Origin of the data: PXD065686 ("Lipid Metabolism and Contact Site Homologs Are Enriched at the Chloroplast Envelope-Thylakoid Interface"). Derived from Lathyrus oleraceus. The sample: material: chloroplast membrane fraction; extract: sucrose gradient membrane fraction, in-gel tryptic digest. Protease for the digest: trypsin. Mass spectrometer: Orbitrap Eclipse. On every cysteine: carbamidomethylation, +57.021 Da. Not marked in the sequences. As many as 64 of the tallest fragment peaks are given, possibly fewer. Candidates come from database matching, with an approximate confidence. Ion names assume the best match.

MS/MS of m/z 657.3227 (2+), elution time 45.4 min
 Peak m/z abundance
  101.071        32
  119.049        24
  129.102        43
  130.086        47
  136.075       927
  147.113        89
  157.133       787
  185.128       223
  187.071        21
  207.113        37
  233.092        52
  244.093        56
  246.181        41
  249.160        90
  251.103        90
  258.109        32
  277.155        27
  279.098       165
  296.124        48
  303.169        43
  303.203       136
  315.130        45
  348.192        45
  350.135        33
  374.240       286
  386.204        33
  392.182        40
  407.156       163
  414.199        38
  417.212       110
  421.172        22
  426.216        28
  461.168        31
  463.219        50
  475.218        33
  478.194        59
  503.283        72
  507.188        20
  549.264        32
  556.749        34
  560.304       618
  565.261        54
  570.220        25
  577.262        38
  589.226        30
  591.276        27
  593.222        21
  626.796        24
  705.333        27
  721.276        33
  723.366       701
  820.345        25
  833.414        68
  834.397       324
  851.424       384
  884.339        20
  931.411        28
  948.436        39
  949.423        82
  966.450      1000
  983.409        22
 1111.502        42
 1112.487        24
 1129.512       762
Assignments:
y(1) +K 147.113
y(2) +V 246.181
y(3) +G 303.203
y(4) +A 374.240
y(5) +E 503.283
y(6) +G 560.304
y(7) +Y 723.366
y(8) +Q 851.424
y(8) 2+ 426.216
y(9) +D 966.450
y(10) +Y 1129.512
y(10) 2+ 565.261
b(2) +AL 185.128
b(3) +Y 348.192
b(4) +D 463.219
b(5) +Q 591.276
y(1)-H2O 129.102
y(1)-NH3 130.086
y(8)-H2O 833.414
y(8)-NH3 834.397
y(8)-H2O 2+ 417.212
y(9)-H2O 948.436
y(9)-NH3 949.423
y(9)-NH3 2+ 475.218
y(10)-H2O 1111.502
y(10)-NH3 1112.487
y(10)-NH3 2+ 556.749
a(2) 157.133
internal GE 187.071
internal DQ 244.093
internal LY-CO 249.160
internal YD-CO 251.103
internal GEA 258.109
internal LY 277.155
internal YD 279.098
internal GEAG 315.130
internal YGE 350.135
internal LYD 392.182
internal YDQ 407.156
internal YGEA 421.172
internal QYGE 478.194
internal YDQY 570.220
Q immonium 101.071
Y immonium 136.075
Suggested sequence: ALYDQYGEAGVK (0.99)
Modifications: none; Molecular formula: C59H88N14O20; Error: +0.7 ppm; Bond coverage: 10 of 11; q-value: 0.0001; Observed mass: 1312.631 Da; Order taken from the database: A1-L2